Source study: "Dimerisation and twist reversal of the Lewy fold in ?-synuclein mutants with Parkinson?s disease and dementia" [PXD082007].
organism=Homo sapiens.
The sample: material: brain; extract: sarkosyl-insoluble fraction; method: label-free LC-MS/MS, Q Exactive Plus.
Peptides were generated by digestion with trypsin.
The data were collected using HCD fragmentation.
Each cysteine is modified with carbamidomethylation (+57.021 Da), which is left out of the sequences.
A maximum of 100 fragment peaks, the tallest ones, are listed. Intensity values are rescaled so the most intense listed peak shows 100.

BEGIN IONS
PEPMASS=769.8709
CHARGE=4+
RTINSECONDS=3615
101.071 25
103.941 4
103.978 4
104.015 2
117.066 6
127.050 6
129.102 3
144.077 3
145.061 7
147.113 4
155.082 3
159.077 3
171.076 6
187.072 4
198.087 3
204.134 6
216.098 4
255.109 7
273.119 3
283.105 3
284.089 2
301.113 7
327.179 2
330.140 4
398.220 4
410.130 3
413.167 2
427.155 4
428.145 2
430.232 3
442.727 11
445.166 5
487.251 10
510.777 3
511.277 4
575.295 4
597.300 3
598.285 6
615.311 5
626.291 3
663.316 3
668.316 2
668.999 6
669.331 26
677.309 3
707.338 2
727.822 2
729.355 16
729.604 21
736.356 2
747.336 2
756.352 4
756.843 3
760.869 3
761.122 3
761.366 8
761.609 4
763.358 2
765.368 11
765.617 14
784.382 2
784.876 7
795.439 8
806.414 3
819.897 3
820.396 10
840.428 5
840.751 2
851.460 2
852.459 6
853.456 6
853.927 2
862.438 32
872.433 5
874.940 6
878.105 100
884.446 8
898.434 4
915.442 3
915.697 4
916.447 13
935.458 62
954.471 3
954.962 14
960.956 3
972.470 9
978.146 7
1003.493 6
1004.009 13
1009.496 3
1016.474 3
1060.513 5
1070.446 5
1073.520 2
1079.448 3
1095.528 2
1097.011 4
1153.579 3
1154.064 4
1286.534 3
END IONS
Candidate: GSQGDP(+15.99)GRP(+15.99)GEP(+15.99)GLP(+15.99)GARGLTGNP(+15.99)GVQGPEGK (fair)
Assignments:
101.071  imm(Q)
117.066  a_2
127.050  b_2-H2O
129.102  y_1-H2O
145.061  b_2
147.113  y_1
155.082  internal-GP
159.077  internal-TG
171.076  internal-P(+15.99)G
187.072  internal-GE
198.087  internal-SQ-H2O
204.134  y_2
216.098  internal-SQ
255.109  b_3-H2O
273.119  b_3
301.113  internal-QGD
327.179  internal-P(+15.99)GR
330.140  b_4
413.167  internal-P(+15.99)GEP(+15.99)
427.155  b_5-H2O
428.145  b_5-NH3
430.232  y_4
442.727  y_9++
445.166  b_5
487.251  y_5
575.295  y_18+++
597.300  y_6-H2O
598.285  y_6-NH3
615.311  y_6
626.291  internal-P(+15.99)GRP(+15.99)GE
677.309  b_14++
765.368  parent-H2O++++
765.617  parent-NH3++++
840.428  y_26+++
853.927  y_18-NH3++
862.438  y_18++
878.105  y_27+++
884.446  y_9
915.442  b_29+++
916.447  y_28+++
935.458  y_29+++
960.956  b_20++
978.146  y_30+++
1004.009  y_21++
1070.446  b_11
1097.011  b_23++
1153.579  y_24++